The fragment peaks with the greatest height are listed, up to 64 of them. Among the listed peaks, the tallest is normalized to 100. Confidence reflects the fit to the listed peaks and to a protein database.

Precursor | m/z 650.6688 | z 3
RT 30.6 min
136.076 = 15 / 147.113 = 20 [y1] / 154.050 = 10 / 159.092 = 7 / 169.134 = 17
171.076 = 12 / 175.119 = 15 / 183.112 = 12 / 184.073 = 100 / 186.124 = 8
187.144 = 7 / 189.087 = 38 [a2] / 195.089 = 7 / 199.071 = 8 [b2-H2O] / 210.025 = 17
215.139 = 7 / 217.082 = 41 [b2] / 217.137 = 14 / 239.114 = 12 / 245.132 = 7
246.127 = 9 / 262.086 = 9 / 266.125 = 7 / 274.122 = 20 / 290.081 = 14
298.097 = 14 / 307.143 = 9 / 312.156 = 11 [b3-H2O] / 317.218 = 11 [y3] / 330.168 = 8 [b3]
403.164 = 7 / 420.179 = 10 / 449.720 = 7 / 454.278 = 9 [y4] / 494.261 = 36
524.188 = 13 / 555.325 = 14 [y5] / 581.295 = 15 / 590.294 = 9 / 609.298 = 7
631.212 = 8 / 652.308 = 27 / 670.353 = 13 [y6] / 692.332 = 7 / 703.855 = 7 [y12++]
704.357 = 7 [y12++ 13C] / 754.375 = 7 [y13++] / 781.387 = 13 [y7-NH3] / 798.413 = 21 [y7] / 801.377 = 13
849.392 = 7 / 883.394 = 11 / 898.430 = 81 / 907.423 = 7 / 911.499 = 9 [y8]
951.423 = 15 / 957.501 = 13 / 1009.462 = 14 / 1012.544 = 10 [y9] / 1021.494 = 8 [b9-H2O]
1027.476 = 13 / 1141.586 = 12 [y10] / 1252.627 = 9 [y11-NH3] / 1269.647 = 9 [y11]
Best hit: SEILTHQETIQDTHGIK 99%
Modified residues: none
Chemical formula: C83H136N24O30
Explained intensity: 30%
Precursor neutral mass: 1948.985 Da
Residues whose order the peaks leave open: S1-E2, G15-I16

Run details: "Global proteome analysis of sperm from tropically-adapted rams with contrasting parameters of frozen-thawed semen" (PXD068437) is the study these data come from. The origin of the sample is Ovis aries. The sample: strain: hair sheep. The digest was prepared with trypsin. Analysis was carried out on Q Exactive Plus.